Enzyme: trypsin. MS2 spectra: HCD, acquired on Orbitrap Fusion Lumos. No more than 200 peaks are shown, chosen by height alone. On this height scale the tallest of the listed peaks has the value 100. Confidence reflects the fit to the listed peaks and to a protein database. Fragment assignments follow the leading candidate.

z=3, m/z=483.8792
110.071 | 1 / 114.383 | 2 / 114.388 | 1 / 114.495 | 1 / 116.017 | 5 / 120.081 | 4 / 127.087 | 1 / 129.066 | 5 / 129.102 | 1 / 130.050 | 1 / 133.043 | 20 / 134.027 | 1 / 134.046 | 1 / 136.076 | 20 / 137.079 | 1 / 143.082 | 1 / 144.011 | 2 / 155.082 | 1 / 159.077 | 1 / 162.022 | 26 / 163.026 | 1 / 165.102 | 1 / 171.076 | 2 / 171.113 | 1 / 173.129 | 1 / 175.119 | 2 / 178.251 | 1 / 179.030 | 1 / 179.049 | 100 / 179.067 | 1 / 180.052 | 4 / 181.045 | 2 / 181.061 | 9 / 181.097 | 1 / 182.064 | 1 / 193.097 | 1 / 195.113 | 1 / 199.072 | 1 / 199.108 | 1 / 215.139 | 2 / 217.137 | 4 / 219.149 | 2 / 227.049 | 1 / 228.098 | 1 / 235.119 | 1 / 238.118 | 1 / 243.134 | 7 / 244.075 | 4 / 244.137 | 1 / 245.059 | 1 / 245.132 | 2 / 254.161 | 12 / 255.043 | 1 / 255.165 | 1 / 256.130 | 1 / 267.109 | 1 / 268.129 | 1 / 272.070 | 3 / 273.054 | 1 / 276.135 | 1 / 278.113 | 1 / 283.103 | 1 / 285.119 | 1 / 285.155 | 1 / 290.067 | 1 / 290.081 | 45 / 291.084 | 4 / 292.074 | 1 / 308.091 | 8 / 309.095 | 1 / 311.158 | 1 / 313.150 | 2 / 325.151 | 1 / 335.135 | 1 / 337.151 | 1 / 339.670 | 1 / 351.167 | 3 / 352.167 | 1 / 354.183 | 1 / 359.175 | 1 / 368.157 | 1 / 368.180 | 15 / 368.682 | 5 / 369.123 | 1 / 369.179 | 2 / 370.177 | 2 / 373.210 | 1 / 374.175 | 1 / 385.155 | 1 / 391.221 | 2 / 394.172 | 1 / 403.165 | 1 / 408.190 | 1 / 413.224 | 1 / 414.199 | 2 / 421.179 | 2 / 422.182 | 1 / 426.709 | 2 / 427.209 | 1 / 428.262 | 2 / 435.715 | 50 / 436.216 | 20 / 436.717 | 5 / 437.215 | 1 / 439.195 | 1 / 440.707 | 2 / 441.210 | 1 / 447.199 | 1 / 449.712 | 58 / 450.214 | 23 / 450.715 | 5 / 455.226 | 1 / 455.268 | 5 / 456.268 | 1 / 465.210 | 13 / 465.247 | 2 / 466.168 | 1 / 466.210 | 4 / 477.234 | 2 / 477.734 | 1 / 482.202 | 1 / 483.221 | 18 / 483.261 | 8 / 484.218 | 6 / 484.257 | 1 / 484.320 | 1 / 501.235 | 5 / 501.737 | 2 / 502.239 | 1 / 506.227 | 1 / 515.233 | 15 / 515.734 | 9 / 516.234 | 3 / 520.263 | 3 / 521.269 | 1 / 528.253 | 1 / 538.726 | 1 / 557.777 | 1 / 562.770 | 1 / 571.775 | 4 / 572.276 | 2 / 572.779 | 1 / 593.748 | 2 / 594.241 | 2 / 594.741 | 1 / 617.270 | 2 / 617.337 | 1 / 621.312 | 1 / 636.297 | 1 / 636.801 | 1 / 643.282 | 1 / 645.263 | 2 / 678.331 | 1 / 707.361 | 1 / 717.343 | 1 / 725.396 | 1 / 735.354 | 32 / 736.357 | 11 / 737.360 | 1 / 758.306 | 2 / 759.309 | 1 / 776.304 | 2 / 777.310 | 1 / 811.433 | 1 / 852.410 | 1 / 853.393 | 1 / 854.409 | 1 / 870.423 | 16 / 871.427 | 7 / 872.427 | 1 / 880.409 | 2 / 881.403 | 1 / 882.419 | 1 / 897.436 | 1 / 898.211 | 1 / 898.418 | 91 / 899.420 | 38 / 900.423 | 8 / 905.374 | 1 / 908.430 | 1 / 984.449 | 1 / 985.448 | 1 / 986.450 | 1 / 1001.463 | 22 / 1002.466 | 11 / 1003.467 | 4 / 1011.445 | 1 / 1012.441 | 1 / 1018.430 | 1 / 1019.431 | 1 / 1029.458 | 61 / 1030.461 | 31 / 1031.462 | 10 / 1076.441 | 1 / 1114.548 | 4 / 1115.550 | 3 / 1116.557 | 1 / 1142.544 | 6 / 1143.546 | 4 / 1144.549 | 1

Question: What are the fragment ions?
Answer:
179.049  y1 +C(+57.02)
308.091  y2 +E
421.179  y3 +L
254.161  b2 +RP
391.221  b3 +H
520.263  b4 +E
621.312  b5 +T
311.158  b5^2
678.331  b6 +G
339.670  b6^2
735.354  b7 +G
368.180  b7^2
898.418  b8 +Y
449.712  b8^2
1029.458  b9 +M
515.233  b9^2
1142.544  b10 +L
571.775  b10^2
636.297  b11^2 +E
290.081  y2-18
403.165  y3-18
373.210  b3-18
717.343  b7-18
359.175  b7-18^2
880.409  b8-18
440.707  b8-18^2
1011.445  b9-18
1012.441  b9-17
506.227  b9-18^2
562.770  b10-18^2
707.361  a7
870.423  a8
1001.463  a9
1114.548  a10
159.077  TG internal
215.139  LE-28 internal
217.137  ML-28 internal
235.119  PH internal
243.134  LE internal
245.132  ML internal
267.109  HE internal
278.113  GGY internal
368.157  HET internal
374.175  MLE internal
465.210  PHET internal
110.071  immonium H
133.043  immonium C(cam)
136.076  immonium Y
134.046  immonium C(cam) M+1
137.079  immonium Y M+1
180.052  y1 M+1
244.137  LE internal M+1
255.165  b2 M+1
291.084  y2-18 M+1
309.095  y2 M+1
368.682  b7^2 M+1
422.182  y3 M+1
441.210  b8-18^2 M+1
450.214  b8^2 M+1
450.715  b8^2 M+2
466.210  PHET internal M+1
515.734  b9^2 M+1
516.234  b9^2 M+2
521.269  b4 M+1
572.276  b10^2 M+1
572.779  b10^2 M+2
636.801  b11^2 M+1
736.357  b7 M+1
737.360  b7 M+2
871.427  a8 M+1
872.427  a8 M+2
899.420  b8 M+1
900.423  b8 M+2
1002.466  a9 M+1
1003.467  a9 M+2
1030.461  b9 M+1
1031.462  b9 M+2
1115.550  a10 M+1
1116.557  a10 M+2
1143.546  b10 M+1
1144.549  b10 M+2

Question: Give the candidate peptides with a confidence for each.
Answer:
#1 RPHETGGYMLEC(+57.02) | 99%

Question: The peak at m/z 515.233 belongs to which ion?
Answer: The peak at m/z 515.233 is the ion b9^2, which here means the first 9 residues (RPHETGGYM), charge 2+.

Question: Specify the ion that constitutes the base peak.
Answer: Ion: y1. m/z: 179.049. Corresponds to the last residue (C), charge 1+.

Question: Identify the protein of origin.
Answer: Fibronectin (FN1, P02751), residues 156 to 167.